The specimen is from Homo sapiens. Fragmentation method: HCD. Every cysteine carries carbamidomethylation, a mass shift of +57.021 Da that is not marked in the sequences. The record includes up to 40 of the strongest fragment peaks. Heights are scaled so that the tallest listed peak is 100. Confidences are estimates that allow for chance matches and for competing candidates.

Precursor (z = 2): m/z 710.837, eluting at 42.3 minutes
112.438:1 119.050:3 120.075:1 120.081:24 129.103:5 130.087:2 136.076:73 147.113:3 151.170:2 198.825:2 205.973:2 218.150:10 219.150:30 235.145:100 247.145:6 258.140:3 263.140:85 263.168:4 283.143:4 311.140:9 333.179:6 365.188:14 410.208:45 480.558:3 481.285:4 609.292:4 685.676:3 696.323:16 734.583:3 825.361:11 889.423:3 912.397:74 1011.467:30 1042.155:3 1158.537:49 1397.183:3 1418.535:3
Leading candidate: VYFVSESFEDAK, probability 99%
Modified residues: none; Bonds covered: 9 of 11; Species: Homo sapiens; Neutral mass: 1419.659 Da
Assignments: y1 +K 147.113; y2 +A 218.150; y3 +D 333.179; y5 +FE 609.292; y6 +S 696.323; y7 +E 825.361; y8 +S 912.397; y9 +V 1011.467; y10 +F 1158.537; b2 +VY 263.140; b3 +F 410.208; y1-H2O 129.103; y1-NH3 130.087; a2 235.145; int FV-CO 219.150; int FV 247.145; int YF-CO 283.143; int YF 311.140; imm F 120.081; imm Y 136.076